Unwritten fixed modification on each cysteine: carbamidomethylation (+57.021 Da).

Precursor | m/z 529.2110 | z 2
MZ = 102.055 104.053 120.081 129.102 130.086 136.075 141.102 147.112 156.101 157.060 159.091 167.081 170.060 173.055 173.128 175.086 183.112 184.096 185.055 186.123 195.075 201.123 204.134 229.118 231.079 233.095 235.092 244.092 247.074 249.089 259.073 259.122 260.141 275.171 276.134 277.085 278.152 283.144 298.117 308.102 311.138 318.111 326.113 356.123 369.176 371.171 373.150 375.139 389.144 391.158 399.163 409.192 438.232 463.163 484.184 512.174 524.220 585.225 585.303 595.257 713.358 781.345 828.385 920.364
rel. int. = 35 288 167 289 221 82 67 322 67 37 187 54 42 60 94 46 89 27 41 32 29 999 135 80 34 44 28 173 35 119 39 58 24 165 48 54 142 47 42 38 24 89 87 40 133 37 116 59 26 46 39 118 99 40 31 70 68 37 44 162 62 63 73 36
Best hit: M[Oxidation]EWADMMK
Confidence: confident
PTMs: oxidation on M1; Calculated mass: 1056.4079 Da; Matched intensity: 39%; From protein: Chaperonin GroEL (groEL, A0AA87TFM2); Residues whose order the peaks leave open: M1-E2
Peak assignments: 102.055 Imm-E, 104.053 Imm-M, 129.102 y1-H2O, 130.086 y1-NH3, 147.112 y1, 159.091 Imm-W, 249.089 a2, 259.073 b2-H2O, 260.141 y2-H2O, 277.085 b2, 278.152 y2, 318.111 internal ADM, 373.150 internal WAD, 399.163 b3-CH4SO, 409.192 y3, 463.163 b3, 524.220 y4, 585.225 b5-CH4SO, 595.257 y5
Another precursor seems to contribute: DLDGAFYAGK [z=2] - 204.134 y2, 229.118 b2, 275.171 y3, 438.232 y4, 585.303 y5, 713.358 y7, 828.385 y8

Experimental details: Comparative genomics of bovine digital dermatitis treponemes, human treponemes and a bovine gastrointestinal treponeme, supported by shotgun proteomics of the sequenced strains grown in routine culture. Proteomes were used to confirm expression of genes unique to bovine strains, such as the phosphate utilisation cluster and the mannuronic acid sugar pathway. The sample: material: cell pellet. Digestion of the proteins employed trypsin. The spectra were recorded on Q Exactive.